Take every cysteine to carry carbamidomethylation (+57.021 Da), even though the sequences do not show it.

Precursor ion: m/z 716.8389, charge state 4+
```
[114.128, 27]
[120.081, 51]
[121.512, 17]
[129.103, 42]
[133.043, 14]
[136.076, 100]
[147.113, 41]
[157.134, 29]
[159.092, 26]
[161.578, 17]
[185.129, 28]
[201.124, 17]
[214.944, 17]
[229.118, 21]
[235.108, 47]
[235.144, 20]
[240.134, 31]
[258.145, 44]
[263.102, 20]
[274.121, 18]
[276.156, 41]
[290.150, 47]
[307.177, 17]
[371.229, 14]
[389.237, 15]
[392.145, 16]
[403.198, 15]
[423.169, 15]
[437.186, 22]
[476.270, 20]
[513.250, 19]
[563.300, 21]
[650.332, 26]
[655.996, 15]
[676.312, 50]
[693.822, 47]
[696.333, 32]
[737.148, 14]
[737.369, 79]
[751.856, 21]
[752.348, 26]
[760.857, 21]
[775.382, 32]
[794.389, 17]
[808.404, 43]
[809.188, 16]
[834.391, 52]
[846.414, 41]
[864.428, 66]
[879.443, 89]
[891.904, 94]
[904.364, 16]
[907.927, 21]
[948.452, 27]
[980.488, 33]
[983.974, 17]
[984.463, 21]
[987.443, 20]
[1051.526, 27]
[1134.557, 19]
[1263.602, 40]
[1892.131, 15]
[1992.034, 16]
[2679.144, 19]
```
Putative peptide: EKLCYVALDFEQEMQTAASSSSLEK - 99%
Formula: C122H194N30O45S2 | Calculated monoisotopic mass: 2863.3256 Da | Precursor error: +0.3 ppm | Cleavages seen: 13 of 24 | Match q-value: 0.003 | Precursor neutral mass: 2863.326 Da
Annotation:
```
[114.128, 27] n/a
[120.081, 51] immonium F
[121.512, 17] n/a
[129.103, 42] y1-H2O
[133.043, 14] immonium C(cam)
[136.076, 100] immonium Y
[147.113, 41] y1
[157.134, 29] int(AL-CO)
[159.092, 26] n/a
[161.578, 17] n/a
[185.129, 28] int(AL)
[201.124, 17] int(SL)
[214.944, 17] n/a
[229.118, 21] int(LD)
[235.108, 47] int(DF-CO)
[235.144, 20] n/a
[240.134, 31] b2-H2O
[258.145, 44] b2
[263.102, 20] int(DF)
[274.121, 18] int(LC)
[276.156, 41] y2
[290.150, 47] n/a
[307.177, 17] n/a
[371.229, 14] b3
[389.237, 15] y3
[392.145, 16] int(DFE)
[403.198, 15] n/a
[423.169, 15] int(CYV)
[437.186, 22] int(LCY)
[476.270, 20] y4
[513.250, 19] b4-H2O
[563.300, 21] y5
[650.332, 26] y6
[655.996, 15] n/a
[676.312, 50] b5-H2O
[693.822, 47] n/a
[696.333, 32] n/a
[737.148, 14] n/a
[737.369, 79] y7
[751.856, 21] n/a
[752.348, 26] n/a
[760.857, 21] n/a
[775.382, 32] b6-H2O
[794.389, 17] n/a
[808.404, 43] y8
[809.188, 16] n/a
[834.391, 52] n/a
[846.414, 41] b7-H2O
[864.428, 66] b7
[879.443, 89] y9
[891.904, 94] n/a
[904.364, 16] n/a
[907.927, 21] n/a
[948.452, 27] n/a
[980.488, 33] y10
[983.974, 17] n/a
[984.463, 21] n/a
[987.443, 20] n/a
[1051.526, 27] n/a
[1134.557, 19] n/a
[1263.602, 40] n/a
[1892.131, 15] n/a
[1992.034, 16] n/a
[2679.144, 19] n/a
```

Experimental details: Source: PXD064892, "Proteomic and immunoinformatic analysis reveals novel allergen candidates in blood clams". Proteins were cut into peptides with trypsin. The data come from Orbitrap Exploris 240.